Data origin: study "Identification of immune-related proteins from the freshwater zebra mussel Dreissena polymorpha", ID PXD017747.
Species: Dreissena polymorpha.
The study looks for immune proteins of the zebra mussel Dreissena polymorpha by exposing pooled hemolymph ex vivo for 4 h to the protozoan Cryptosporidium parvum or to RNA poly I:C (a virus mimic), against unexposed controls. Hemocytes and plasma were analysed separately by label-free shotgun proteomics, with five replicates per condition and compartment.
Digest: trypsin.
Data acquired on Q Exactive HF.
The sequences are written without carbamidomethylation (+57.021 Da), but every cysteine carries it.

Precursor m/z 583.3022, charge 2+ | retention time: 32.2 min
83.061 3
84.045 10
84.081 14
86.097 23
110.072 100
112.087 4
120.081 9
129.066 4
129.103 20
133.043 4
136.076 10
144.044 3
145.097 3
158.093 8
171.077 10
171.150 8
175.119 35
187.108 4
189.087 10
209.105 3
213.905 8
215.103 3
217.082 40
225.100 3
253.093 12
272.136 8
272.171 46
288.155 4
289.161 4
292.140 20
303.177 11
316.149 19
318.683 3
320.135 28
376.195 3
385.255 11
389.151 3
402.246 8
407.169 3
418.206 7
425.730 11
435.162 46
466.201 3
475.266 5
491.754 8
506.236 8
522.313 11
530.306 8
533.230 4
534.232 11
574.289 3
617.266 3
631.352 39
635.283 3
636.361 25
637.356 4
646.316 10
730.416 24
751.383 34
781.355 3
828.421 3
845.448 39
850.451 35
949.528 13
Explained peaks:
* 175.119 = y1+
* 272.171 = y2+
* 385.255 = y3+
* 522.313 = y4+
* 636.361 = y5+
* 318.683 = y5++
* 751.383 = y6+
* 376.195 = y6++
* 850.451 = y7+
* 425.730 = y7++
* 949.528 = y8+
* 475.266 = y8++
* 217.082 = b2+
* 316.149 = b3+
* 781.355 = b7+
* 158.093 = y1-NH3+
* 189.087 = a2+
* 288.155 = a3+
* 574.289 = precursor-H2O++
* 187.108 = int. DV-CO
* 215.103 = int. DV
* 466.201 = int. VDNH
* 86.097 = L/I immonium
* 110.072 = H immonium
* 112.087 = R-NH3 immonium
Candidate: TDVVDNHIPR 99%
Modifications: none | Calculated monoisotopic mass: 1164.5887 Da | Intensity explained: 52% | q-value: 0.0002 | Protein: GST N-terminal domain-containing protein (DPMN_005030, A0A9D4MRC7) | Protein's organism: Dreissena polymorpha | Precursor neutral mass: 1164.590 Da